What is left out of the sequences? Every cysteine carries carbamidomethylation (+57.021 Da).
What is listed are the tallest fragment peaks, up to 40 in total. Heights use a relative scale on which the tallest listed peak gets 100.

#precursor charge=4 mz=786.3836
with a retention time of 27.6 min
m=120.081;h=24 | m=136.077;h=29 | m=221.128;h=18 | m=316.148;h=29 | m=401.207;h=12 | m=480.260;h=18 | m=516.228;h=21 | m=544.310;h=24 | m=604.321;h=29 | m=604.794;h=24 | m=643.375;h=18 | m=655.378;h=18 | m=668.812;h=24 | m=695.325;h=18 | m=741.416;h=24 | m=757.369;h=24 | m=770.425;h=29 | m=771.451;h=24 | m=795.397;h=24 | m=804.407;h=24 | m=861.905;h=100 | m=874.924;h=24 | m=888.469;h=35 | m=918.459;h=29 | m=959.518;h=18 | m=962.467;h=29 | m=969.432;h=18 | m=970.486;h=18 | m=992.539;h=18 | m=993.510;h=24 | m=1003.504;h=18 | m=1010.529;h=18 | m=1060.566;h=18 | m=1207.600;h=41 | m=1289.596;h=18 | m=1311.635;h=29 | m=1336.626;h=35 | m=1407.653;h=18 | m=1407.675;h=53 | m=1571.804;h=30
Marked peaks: 120.081 Imm-F; 316.148 internal SID; 401.207 internal SLAE; 480.260 b9++; 544.310 b5+; 643.375 b6+; 668.812 y11++; 695.325 y12-H2O++; 771.451 b7+; 795.397 y14-H2O++; 804.407 y14++; 861.905 y15++; 888.469 y7+; 918.459 y16++; 959.518 b9+; 1003.504 y8+; 1060.566 b10+; 1207.600 y10+; 1289.596 b12-H2O+; 1311.635 b24-H2O++; 1336.626 y11+; 1407.675 y12+
Top hit: KTLSNVQTSTCSIDSLAEGFDFHTTINR, 0.90
Modifications: only the fixed ones
Mass error: +0.5 ppm

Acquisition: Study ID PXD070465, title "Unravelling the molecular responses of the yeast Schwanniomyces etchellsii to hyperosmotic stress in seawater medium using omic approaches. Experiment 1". Sample conditions: organism: Schwanniomyces etchellsii; strain: CECT 11406; material: yeast cells. Protein digestion was performed with trypsin. The measurements were made on TripleTOF 6600+.